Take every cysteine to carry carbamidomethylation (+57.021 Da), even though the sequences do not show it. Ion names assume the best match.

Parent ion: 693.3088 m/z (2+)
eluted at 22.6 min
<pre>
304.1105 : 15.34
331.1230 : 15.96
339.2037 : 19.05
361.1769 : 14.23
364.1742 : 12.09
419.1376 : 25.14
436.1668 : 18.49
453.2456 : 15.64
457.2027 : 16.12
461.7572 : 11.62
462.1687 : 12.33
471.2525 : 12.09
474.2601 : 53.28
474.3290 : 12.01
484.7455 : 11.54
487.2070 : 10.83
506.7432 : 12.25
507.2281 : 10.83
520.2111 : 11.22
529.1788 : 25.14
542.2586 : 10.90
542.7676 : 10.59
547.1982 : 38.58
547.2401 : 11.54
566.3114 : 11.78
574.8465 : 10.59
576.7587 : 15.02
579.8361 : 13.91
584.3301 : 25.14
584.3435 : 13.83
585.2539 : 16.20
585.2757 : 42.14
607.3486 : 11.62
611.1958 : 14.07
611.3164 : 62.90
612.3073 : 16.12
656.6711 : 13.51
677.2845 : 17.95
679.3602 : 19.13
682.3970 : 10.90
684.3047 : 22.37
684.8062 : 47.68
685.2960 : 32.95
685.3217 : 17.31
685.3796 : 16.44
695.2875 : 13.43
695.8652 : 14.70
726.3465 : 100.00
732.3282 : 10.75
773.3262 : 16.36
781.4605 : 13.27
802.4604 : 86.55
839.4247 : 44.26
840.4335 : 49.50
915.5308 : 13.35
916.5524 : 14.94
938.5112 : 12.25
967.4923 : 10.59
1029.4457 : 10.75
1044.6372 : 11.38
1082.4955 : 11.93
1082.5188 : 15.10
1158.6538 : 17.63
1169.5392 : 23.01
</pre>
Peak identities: 304.11 is b3+ | 331.12 is int(SDQ) | 361.18 is y3+ | 419.14 is b4+ | 474.26 is y4+ | 529.18 is b5-H2O+ | 547.20 is b5+ | 576.76 is y10-NH3++ | 585.28 is y10++ | 611.32 is y5+ | 684.30 is parent-H2O++ | 684.81 is parent-NH3++ | 726.35 is y6+ | 839.42 is y7+ | 967.49 is y8+ | 1082.52 is y9+ | 1169.54 is y10+
Top candidate: SESDQIDHLADR
Assignment confidence: very high
Precursor mass error: -13.6 ppm
Intensity explained: 42%
Bonds covered: 8 of 11
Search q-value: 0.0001
Termini: one end was not made by the enzyme

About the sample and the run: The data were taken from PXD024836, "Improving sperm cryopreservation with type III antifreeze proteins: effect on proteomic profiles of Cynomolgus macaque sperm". Conditions of this sample: organism: Macaca fascicularis; material: sperm. Proteins were cut into peptides with trypsin. The experiment used timsTOF Pro as its mass spectrometer.